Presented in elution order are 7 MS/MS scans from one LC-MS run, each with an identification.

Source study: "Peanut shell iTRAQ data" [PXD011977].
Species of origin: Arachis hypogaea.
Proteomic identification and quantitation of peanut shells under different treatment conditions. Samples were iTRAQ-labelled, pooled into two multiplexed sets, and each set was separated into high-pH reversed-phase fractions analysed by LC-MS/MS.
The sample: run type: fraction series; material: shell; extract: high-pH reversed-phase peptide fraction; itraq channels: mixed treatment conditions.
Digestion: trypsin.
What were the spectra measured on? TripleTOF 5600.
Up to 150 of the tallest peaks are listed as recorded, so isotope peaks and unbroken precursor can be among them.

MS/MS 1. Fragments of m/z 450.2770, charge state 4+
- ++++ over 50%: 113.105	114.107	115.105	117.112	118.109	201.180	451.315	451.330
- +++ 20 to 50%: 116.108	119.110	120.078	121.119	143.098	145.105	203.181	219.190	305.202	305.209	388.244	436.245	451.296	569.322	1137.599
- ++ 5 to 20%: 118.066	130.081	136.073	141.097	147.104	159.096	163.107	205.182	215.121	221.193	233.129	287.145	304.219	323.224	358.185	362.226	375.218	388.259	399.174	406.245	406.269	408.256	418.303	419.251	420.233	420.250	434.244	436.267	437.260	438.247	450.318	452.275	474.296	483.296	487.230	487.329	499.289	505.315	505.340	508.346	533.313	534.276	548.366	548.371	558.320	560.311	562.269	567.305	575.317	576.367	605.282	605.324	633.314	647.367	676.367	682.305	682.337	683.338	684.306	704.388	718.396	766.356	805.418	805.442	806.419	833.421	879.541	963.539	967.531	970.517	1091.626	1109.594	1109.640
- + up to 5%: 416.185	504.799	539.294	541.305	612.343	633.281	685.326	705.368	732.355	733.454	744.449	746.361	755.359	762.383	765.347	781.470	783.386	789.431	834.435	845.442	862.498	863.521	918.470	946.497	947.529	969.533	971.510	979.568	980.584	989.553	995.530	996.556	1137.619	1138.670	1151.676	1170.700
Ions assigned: 548.37 = y2 +PK[iTRAQ8plex], 647.37 = y8^2, 406.27 = b1 +[iTRAQ8plex]-T, 576.37 = b3 +VA, 879.54 = b5 +FR, 504.80 = b6^2 +E, 1137.60 = b7 +E, 569.32 = b7^2, 487.33 = b2-18, 862.50 = b5-17, 560.31 = b7-18^2, 113.11 = tag reporter, 114.11 = tag reporter, 115.11 = tag reporter, 116.11 = tag reporter, 117.11 = tag reporter, 118.11 = tag reporter, 119.11 = tag reporter, 121.12 = tag reporter
Sequences that fit:
1. [iTRAQ8plex]-TVAFREELPK[iTRAQ8plex] [probable]
Modified residues: an iTRAQ 8-plex tag on the N-terminus and an iTRAQ 8-plex tag on K10
Backbone bonds with an ion: 7 of 9
Residues whose order the peaks leave open: F4-R5, P9-K10

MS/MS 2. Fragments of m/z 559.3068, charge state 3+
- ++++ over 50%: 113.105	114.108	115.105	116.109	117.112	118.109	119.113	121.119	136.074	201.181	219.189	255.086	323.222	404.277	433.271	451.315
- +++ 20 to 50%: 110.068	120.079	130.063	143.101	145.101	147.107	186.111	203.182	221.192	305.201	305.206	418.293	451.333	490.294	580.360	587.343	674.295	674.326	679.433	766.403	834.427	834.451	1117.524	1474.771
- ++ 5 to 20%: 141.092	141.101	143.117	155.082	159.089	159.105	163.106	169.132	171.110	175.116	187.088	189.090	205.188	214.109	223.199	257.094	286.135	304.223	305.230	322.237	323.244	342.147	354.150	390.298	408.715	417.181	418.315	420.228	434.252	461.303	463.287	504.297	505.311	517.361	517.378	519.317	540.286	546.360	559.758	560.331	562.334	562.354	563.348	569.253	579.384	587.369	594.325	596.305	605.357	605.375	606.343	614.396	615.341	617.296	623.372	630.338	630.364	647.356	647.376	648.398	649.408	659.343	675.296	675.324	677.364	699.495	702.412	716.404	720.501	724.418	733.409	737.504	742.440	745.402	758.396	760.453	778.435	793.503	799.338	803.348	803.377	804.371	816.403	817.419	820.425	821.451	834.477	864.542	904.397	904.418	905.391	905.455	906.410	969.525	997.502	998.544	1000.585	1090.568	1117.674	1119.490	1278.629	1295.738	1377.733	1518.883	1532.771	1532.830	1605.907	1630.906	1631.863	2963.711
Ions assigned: 451.32 = y1 +K[iTRAQ8plex], 580.36 = y2 +E, 679.43 = y3 +V, 433.27 = b1 +[iTRAQ8plex]-Q, 490.29 = b2 +G, 834.45 = b5 +WTG, 997.50 = b6 +Y, 562.35 = y2-18, 659.34 = b3-17, 817.42 = b5-17, 136.07 = immonium Y, 113.11 = tag reporter, 114.11 = tag reporter, 115.11 = tag reporter, 116.11 = tag reporter, 117.11 = tag reporter, 118.11 = tag reporter, 119.11 = tag reporter, 121.12 = tag reporter
Sequences that fit:
1. [iTRAQ8plex]-QGWTGYVEK[iTRAQ8plex] [confident]
Modified residues: an iTRAQ 8-plex tag on the N-terminus and an iTRAQ 8-plex tag on K9
Backbone bonds with an ion: 6 of 8
Residues whose order the peaks leave open: W3-G5

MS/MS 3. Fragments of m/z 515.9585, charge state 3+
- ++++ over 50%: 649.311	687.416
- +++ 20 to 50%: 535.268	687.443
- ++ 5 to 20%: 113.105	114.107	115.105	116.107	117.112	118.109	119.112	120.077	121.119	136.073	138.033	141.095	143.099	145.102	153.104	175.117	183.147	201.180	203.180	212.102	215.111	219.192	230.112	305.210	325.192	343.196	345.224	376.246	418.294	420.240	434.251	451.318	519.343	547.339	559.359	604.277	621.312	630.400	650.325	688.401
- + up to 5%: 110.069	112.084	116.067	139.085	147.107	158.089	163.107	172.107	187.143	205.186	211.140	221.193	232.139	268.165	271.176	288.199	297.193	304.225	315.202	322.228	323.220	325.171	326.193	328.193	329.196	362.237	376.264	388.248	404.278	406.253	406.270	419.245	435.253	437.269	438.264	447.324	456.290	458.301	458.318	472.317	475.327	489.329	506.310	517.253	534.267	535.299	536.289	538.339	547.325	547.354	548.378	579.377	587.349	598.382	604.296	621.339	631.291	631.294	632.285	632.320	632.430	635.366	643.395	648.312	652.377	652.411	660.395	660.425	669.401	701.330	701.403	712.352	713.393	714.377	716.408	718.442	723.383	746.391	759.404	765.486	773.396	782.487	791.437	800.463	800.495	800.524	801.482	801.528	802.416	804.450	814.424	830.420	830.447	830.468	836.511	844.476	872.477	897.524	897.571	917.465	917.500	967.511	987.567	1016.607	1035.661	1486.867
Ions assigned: 175.12 = y1 +R, 232.14 = y2 +G, 345.22 = y3 +I, 458.30 = y4 +L, 559.36 = y5 +T, 630.40 = y6 +A, 687.42 = y7 +G, 800.50 = y8 +I, 506.31 = y10^2 +NP, 420.24 = b1 +[iTRAQ8plex]-D, 535.27 = b2 +D, 649.31 = b3 +N, 215.11 = y2-17, 328.19 = y3-17, 271.18 = y5-18^2, 669.40 = y7-18, 782.49 = y8-18, 631.29 = b3-18, 632.29 = b3-17, 621.31 = a3, 212.10 = internal-NP, 268.17 = internal-PIG, 343.20 = internal-IGAT, 113.11 = tag reporter, 114.11 = tag reporter, 115.11 = tag reporter, 116.11 = tag reporter, 117.11 = tag reporter, 118.11 = tag reporter, 119.11 = tag reporter, 121.12 = tag reporter
Sequences that fit:
1. [iTRAQ8plex]-DDNPIGATLIGR [confident]
Modified residues: an iTRAQ 8-plex tag on the N-terminus
Backbone bonds with an ion: 11 of 11
Residues whose order the peaks leave open: none

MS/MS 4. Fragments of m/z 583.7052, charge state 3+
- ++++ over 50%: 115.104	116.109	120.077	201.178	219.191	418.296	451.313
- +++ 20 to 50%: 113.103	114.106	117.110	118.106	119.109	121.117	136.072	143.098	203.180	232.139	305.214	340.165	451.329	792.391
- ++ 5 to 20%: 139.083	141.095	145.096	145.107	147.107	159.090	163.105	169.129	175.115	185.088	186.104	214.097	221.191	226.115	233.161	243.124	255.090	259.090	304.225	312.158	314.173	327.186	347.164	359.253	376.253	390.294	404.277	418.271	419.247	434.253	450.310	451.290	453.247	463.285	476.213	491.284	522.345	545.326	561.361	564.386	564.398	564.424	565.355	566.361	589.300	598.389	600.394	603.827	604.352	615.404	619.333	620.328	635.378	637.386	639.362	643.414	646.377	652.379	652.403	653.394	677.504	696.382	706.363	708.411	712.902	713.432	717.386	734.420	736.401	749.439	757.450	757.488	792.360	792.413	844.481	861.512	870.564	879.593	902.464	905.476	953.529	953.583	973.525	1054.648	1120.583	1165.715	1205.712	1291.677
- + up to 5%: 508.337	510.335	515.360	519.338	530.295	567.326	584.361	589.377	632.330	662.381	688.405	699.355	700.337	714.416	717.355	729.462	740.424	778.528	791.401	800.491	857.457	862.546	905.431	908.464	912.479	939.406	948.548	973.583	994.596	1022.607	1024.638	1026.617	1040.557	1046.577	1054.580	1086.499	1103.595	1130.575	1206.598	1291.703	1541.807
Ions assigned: 451.31 = y1 +K[iTRAQ8plex], 564.40 = y2 +L, 778.53 = y4 +TL, 879.59 = y5 +T, 418.30 = b1 +[iTRAQ8plex]-L, 643.41 = b3 +PQ, 757.45 = b4 +N, 862.55 = y5-17, 740.42 = b4-17, 953.58 = b6-18, 390.29 = a1, 615.40 = a3, 453.25 = internal-PQNL, 305.21 = whole tag, 113.10 = tag reporter, 114.11 = tag reporter, 115.10 = tag reporter, 116.11 = tag reporter, 117.11 = tag reporter, 118.11 = tag reporter, 119.11 = tag reporter, 121.12 = tag reporter
Sequences that fit:
1. [iTRAQ8plex]-LPQNLTTLLK[iTRAQ8plex] [confident]
Modified residues: an iTRAQ 8-plex tag on the N-terminus and an iTRAQ 8-plex tag on K10
Backbone bonds with an ion: 7 of 9
Residues whose order the peaks leave open: P2-Q3, T7-L8

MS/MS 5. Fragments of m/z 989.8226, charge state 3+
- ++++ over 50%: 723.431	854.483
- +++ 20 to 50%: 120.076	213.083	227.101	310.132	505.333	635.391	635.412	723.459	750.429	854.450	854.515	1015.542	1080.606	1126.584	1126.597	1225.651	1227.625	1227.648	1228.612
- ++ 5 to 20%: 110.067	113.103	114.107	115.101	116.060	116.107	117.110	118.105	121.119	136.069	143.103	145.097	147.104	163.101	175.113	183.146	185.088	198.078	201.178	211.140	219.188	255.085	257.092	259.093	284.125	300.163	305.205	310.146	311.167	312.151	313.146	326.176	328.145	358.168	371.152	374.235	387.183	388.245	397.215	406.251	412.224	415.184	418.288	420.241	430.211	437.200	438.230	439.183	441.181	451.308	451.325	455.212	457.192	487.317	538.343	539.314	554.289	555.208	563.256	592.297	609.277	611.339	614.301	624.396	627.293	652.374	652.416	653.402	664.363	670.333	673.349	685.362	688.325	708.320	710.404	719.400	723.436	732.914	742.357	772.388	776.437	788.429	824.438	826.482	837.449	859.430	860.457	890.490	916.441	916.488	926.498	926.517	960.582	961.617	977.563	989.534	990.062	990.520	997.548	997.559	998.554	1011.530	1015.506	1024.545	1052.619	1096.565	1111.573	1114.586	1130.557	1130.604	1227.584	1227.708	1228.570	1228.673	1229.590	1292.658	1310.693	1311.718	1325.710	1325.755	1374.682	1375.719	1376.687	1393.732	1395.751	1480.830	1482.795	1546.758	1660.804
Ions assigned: 685.36 = y5, 772.39 = y6 +S, 859.43 = y7 +S, 430.21 = y7^2, 916.44 = y8 +G, 1015.51 = y9 +V, 1130.56 = y10 +D, 1227.58 = y11 +P, 614.30 = y11^2, 1374.68 = y12 +F, 505.33 = b2 +[iTRAQ8plex]-TV, 723.44 = b4 +FA, 854.48 = b5 +M, 487.32 = b2-18, 1292.66 = b9-18, 624.40 = a3, 826.48 = a5, 113.10 = tag reporter, 114.11 = tag reporter, 115.10 = tag reporter, 116.11 = tag reporter, 117.11 = tag reporter, 118.11 = tag reporter, 121.12 = tag reporter
Sequences that fit:
1. [iTRAQ8plex]-TVFAMPETELGLFPDVGSSYFLSR [probable]
Modified residues: an iTRAQ 8-plex tag on the N-terminus
Backbone bonds with an ion: 11 of 23
Residues whose order the peaks leave open: T1-V2, F3-A4, P6-L12, Y20-R24

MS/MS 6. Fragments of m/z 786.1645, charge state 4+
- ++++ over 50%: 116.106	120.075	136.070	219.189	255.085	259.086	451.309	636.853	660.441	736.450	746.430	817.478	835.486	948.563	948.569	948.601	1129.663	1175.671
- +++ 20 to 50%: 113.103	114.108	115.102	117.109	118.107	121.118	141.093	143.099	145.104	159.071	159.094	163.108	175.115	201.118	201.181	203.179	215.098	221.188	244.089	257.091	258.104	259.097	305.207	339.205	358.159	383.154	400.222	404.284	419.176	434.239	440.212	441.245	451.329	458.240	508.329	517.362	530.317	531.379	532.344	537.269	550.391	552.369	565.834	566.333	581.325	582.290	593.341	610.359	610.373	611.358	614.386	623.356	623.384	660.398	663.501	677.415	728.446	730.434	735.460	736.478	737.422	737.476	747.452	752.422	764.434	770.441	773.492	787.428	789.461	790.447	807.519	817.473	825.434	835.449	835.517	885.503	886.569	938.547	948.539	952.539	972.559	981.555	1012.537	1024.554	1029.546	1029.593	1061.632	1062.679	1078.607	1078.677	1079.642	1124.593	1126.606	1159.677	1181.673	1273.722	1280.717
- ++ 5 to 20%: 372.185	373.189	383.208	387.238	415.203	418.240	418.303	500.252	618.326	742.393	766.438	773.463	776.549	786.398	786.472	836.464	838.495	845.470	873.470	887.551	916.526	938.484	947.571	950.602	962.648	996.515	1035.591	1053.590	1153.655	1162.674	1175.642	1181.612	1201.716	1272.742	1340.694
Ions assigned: 451.31 = y1 +K[iTRAQ8plex], 552.37 = y2 +T, 736.45 = y4 +PS, 981.56 = y7 +SSA, 1078.61 = y8 +P, 1175.67 = y9 +P, 636.85 = y10^2 +P, 677.42 = b4, 764.43 = b5 +S, 835.49 = b6 +A, 948.57 = b7 +L, 1061.63 = b8 +I, 789.46 = y5-18, 790.45 = y5-17, 746.43 = b5-18, 817.47 = b6-18, 1201.72 = b10-18, 440.21 = internal-PPSSA, 537.27 = internal-PPPSSA, 113.10 = tag reporter, 114.11 = tag reporter, 115.10 = tag reporter, 116.11 = tag reporter, 117.11 = tag reporter, 118.11 = tag reporter, 121.12 = tag reporter
Sequences that fit:
1. [iTRAQ8plex]-STIASALISAVDSFSDPPPSSAPSTK[iTRAQ8plex] [probable]
Modified residues: an iTRAQ 8-plex tag on the N-terminus and an iTRAQ 8-plex tag on K26
Backbone bonds with an ion: 12 of 25
Residues whose order the peaks leave open: S1-A4, S9-D16, S20-A22, P23-S24

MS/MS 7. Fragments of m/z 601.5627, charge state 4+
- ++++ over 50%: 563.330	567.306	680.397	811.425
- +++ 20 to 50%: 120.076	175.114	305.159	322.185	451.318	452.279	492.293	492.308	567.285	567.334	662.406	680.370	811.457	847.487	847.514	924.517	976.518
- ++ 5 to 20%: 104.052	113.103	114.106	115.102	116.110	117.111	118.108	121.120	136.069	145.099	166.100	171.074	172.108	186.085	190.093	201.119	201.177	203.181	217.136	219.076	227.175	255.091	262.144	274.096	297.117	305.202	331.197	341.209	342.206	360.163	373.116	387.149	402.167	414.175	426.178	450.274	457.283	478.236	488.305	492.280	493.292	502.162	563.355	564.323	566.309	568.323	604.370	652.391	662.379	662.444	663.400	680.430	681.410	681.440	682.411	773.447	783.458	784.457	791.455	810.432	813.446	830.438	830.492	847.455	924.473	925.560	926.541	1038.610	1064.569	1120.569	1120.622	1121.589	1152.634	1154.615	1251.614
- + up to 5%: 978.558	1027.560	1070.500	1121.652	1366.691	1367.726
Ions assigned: 322.19 = y2 +FR, 492.29 = y4 +GL, 563.33 = y5 +A, 662.41 = y6 +V, 847.49 = y8 +GQ, 976.52 = y9 +E, 1120.57 = y11 +GS, 1251.61 = y12 +M, 452.28 = b1 +[iTRAQ8plex]-F, 567.31 = b2 +D, 680.40 = b3 +L, 811.43 = b4 +M, 924.52 = b5 +L, 1152.63 = b7 +LD, 305.16 = y2-17, 830.44 = y8-17, 662.38 = b3-18, 652.39 = a3, 227.18 = internal-LL, 104.05 = immonium M, 113.10 = tag reporter, 114.11 = tag reporter, 115.10 = tag reporter, 116.11 = tag reporter, 117.11 = tag reporter, 118.11 = tag reporter, 121.12 = tag reporter
Sequences that fit:
1. [iTRAQ8plex]-FDLMLLDMGSEGQVAGLFR [confident]
Modified residues: an iTRAQ 8-plex tag on the N-terminus
Backbone bonds with an ion: 13 of 18
Residues whose order the peaks leave open: L6-D7, G9-S10, G12-Q13, G16-L17, F18-R19